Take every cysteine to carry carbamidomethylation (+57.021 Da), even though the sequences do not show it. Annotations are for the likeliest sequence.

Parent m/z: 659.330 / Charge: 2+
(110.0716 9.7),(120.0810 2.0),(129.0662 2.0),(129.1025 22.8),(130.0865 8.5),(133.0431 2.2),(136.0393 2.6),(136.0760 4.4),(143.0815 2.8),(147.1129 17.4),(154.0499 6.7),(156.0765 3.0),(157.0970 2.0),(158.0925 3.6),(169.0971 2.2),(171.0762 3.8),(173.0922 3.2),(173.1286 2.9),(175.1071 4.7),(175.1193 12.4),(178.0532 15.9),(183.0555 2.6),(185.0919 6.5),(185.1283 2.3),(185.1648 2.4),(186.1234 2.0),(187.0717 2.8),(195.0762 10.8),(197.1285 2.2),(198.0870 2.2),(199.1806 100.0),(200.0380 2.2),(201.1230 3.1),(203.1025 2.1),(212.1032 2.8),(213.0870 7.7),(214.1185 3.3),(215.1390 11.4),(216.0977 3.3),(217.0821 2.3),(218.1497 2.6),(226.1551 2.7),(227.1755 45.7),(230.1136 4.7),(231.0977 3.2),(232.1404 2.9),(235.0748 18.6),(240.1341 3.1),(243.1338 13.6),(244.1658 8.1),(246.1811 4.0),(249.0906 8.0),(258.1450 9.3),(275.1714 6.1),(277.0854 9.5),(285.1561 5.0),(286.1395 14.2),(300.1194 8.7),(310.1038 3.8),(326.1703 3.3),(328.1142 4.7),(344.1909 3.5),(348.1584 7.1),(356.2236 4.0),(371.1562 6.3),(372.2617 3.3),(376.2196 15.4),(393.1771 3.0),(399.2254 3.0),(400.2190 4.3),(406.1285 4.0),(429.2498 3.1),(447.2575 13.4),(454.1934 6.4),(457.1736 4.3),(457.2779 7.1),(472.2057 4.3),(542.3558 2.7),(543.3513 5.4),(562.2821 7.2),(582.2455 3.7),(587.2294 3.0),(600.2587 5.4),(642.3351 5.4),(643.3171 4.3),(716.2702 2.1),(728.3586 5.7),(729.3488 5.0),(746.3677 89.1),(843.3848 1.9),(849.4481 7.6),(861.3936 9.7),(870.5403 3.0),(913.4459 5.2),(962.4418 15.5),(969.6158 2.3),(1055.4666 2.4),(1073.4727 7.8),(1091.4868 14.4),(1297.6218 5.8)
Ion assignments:
ion	m/z
y1	147.1129
y2	275.1714
y3	376.2196
y4	447.2575
y5	562.2821
y7	746.3677
y8	861.3936
y9	962.4418
y10	1091.4868
b2	227.1755
y1-H2O	129.1025
y1-NH3	130.0865
y2-NH3	258.1450
y4-H2O	429.2498
y7-H2O	728.3586
y7-NH3	729.3488
y8-H2O	843.3848
y10-H2O	1073.4727
a2	199.1806
int PS-CO	157.0970
int AT	173.0922
int PS	185.0919
int DA	187.0717
int ET-CO	203.1025
int TQ-H2O	212.1032
int DP	213.0870
int LE-CO	215.1390
int TD	217.0821
int TQ	230.1136
int ET	231.0977
int LE	243.1338
int DPS	300.1194
int PSDA	371.1562
int PSDAT	472.2057
int PSDATQ	600.2587
Top candidate: LLETDPSDATQK, probability 99%
Modified residues: none; Measured neutral mass: 1316.645 Da

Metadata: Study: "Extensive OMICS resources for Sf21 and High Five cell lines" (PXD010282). Organisms in this study: Spodoptera frugiperda and Trichoplusia ni. Recorded for this sample: strain: Sf21; material: cells; extract: tryptic peptides, high pH reversed-phase prefractionated; method: MaxQuant Andromeda peak list, HCD FTMS. Cleaved with trypsin. Note that fragments of known charge are reported as if singly charged.